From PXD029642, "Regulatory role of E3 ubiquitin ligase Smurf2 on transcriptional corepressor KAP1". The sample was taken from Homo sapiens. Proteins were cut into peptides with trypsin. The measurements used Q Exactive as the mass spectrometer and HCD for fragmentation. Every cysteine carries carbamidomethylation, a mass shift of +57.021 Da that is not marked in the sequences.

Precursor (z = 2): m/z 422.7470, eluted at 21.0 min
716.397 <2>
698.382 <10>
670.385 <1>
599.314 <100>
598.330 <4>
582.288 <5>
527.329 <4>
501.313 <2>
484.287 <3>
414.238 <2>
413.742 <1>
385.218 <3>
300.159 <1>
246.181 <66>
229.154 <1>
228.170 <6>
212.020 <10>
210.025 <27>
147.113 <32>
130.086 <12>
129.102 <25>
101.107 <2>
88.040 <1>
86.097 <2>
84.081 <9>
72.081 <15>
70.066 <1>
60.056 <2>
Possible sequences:
1) RVQ(deam)VDVK [0.95]
Molecular formula: C36H65N11O12
Share of listed intensity explained: 85%
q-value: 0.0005
Measured neutral mass: 843.479 Da
Ion assignments:
72.081 immonium V
84.081 immonium K-NH3
88.040 immonium D
101.107 immonium K
129.102 y1-H2O+
130.086 y1-NH3+
147.113 y1+
228.170 y2-H2O+
229.154 y2-NH3+
246.181 y2+
300.159 b5++
385.218 b3+
413.742 precursor-H2O++
414.238 precursor-NH3++
484.287 b4+
582.288 b5-NH3+
599.314 b5+
670.385 a6+
698.382 b6+